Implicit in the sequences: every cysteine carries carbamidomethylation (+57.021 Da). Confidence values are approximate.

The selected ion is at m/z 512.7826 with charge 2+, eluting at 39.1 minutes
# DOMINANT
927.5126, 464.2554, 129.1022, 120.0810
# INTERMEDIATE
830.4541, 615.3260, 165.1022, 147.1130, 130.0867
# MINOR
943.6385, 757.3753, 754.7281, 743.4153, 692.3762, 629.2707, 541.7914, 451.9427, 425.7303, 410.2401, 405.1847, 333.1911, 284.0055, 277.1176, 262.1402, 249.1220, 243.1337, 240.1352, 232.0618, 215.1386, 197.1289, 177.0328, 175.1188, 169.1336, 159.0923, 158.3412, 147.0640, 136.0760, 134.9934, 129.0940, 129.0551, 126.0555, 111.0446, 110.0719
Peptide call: PPSKPNAWK, probability 99%
Modifications: none | Molecular formula: C48H73N13O12 | Precursor error: +0.5 ppm | Matched intensity: 51% | Backbone bonds with an ion: 6 of 8 | Organism: Homo sapiens | Residues the ladder does not order: P5-A7
Assignments: 129.1022 (y1-H2O), 464.2554 (y8++), 927.5126 (y8), 615.3260 (y5), 830.4541 (y7), 130.0867 (y1-NH3), 147.1130 (y1), 410.2401 (b4), 333.1911 (y2), 692.3762 (b7), 743.4153 (y6), 159.0923 (imm W)

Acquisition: Sample source (organism): Homo sapiens. Ions fragmented via HCD.